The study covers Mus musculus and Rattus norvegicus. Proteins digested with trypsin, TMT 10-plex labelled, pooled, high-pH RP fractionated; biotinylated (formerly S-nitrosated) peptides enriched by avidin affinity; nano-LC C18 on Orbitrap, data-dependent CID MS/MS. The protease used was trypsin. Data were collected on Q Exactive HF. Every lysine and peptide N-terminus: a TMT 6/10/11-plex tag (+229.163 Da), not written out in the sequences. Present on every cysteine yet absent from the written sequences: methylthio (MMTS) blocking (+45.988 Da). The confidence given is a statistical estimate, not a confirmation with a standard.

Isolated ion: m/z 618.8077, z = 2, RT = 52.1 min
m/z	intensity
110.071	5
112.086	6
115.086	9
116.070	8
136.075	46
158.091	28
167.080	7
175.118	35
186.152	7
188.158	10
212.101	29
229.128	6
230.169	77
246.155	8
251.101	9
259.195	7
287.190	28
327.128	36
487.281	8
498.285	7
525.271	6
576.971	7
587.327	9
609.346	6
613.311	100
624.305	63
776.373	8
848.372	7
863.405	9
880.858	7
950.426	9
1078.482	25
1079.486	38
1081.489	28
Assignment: GPNDYSQAR
Chance of being right: 99%
Lower-ranked matches: none in contention
Modifications: only the fixed ones
Precursor mass error: -7.2 ppm
Matched intensity: 73%
Backbone bonds with an ion: 7 of 8
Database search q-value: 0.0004
Ion assignments:
613.311 b(4)
230.169 tag ion
624.305 y(5)
136.075 immonium Y
327.128 PND internal
175.118 y(1)
212.101 PN internal
287.190 b(1)
158.091 y(1)-NH3
863.405 b(6)
950.426 y(8)
251.101 YS internal
776.373 b(5)
246.155 y(2)
259.195 a(1)
498.285 b(3)
112.086 immonium R-NH3
229.128 y(2)-NH3